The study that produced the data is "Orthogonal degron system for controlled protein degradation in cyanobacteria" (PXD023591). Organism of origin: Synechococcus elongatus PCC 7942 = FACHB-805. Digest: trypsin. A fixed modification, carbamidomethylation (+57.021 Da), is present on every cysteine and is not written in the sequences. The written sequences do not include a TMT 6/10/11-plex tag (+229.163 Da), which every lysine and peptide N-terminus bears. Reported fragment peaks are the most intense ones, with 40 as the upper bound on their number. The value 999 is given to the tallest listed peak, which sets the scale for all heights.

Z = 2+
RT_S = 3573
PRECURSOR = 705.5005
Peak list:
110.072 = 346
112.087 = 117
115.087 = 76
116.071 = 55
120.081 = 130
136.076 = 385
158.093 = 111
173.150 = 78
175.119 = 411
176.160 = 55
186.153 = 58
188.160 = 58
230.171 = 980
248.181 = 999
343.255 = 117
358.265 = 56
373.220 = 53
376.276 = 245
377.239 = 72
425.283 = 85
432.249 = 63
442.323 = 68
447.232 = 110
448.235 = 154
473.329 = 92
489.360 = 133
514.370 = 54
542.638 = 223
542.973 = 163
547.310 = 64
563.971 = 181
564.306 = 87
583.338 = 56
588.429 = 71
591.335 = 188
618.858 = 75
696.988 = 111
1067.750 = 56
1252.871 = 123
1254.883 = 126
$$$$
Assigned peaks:
y1 376.276
y2 473.329
y7 1067.750
b1 343.255
b2 442.323
y1-H2O 358.265
precursor-NH3^2+ 696.988
imm. R-NH3 112.087
tag ion 230.171
Matches:
* LVLILRPK	90%
Formula: C62[13C]8H126N14[15N]2O13; Theoretical neutral mass: 1408.9899 Da; Intensity explained: 28%; Backbone bonds with an ion: 4 of 7; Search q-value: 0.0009; Order taken from the database: L3-R6